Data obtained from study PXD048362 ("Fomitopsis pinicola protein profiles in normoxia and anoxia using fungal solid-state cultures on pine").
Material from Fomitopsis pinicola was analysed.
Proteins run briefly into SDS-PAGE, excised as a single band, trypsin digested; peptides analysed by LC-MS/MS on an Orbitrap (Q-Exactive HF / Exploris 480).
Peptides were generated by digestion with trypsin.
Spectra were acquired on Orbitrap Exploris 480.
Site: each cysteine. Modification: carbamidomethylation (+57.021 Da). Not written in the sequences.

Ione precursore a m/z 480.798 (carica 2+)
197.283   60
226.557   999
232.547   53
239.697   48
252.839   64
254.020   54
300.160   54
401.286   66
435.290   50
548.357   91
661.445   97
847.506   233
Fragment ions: 401.286: y3, 548.357: y4, 661.445: y5, 847.506: y7, 300.160: b3
Best candidate: IGELFLLR
How sure: 0.99
Mods: none | Explained intensity: 29% | Backbone bonds with an ion: 4 of 7 | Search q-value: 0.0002 | Precursor neutral mass: 959.581 Da | Order taken from the database: G2-E3, L6-R8